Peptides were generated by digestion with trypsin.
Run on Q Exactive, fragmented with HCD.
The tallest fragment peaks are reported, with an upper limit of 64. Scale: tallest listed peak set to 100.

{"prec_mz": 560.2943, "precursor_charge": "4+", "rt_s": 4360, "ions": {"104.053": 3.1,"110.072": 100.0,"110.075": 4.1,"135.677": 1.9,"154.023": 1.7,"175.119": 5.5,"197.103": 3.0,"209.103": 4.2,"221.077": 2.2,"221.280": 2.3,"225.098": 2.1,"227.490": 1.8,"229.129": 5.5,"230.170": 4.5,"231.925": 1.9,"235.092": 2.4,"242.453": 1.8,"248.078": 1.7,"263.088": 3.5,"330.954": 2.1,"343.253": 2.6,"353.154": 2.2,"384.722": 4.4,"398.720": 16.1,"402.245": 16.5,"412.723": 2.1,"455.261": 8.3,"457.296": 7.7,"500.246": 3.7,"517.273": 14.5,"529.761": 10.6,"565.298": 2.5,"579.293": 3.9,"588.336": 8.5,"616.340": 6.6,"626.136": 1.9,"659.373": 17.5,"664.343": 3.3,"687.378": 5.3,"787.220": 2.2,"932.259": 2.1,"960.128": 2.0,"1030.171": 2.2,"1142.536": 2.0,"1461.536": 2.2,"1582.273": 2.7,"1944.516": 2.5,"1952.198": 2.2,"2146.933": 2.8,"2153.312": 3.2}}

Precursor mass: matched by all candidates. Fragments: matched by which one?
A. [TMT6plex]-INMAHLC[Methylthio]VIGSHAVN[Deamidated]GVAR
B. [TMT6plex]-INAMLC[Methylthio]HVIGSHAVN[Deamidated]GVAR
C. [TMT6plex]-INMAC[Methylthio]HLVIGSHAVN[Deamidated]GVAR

A, that is, [TMT6plex]-INMAHLC[Methylthio]VIGSHAVN[Deamidated]GVAR. b and y ions matched: 15 for A, 12 for B and 13 for C.

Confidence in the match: 99%
Fragment ions:
| m/z | ion |
|---|---|
| 110.072 | immonium H |
| 659.373 | b4 |
| 402.245 | y4 |
| 398.720 | b5++ |
| 517.273 | y5 |
| 529.761 | b7++ |
| 588.336 | b3 |
| 455.261 | b6++ |
| 457.296 | b2 |
| 616.340 | y6 |
| 175.119 | y1 |
| 229.129 | y2-NH3 |
| 687.378 | y7 |
| 230.170 | whole tag |
| 209.103 | internal-AH |
| 579.293 | b8++ |
| 500.246 | y5-NH3 |
| 263.088 | internal-LC[Methylthio] |
| 664.343 | b10++ |
| 104.053 | immonium M |
| 197.103 | internal-SH-CO |
| 343.253 | b1 |
| 235.092 | internal-LC[Methylthio]-CO |
| 353.154 | internal-GSHA |
| 412.723 | y8++ |
| 225.098 | internal-SH |